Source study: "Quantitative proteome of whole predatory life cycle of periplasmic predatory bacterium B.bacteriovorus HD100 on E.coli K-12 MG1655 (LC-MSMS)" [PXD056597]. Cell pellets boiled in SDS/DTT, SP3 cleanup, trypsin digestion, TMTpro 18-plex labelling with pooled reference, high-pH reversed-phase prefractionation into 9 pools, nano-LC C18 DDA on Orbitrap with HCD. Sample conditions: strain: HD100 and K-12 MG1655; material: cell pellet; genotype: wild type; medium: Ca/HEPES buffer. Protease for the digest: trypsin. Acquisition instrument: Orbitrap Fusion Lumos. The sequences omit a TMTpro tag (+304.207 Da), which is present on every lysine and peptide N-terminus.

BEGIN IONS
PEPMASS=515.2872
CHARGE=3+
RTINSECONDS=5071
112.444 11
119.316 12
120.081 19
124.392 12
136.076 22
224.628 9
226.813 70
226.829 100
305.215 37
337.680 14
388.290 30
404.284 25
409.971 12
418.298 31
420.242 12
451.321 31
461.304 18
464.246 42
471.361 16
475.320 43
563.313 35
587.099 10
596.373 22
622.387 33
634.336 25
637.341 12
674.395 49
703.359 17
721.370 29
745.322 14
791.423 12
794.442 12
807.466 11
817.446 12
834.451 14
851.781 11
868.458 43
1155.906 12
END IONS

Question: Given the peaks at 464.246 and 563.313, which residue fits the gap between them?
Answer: The spacing comes out at 99.067. That corresponds to valine (V), residue mass 99.068.

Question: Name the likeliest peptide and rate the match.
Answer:
1. VAFMDLVTSTR [0.99]

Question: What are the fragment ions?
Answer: {"464.246": "y4", "563.313": "y5", "791.423": "y7", "404.284": "b1", "475.320": "b2", "622.387": "b3", "868.458": "b5", "120.081": "immonium F", "305.215": "cleaved tag"}

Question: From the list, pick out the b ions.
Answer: b1, b2, b3 and b5.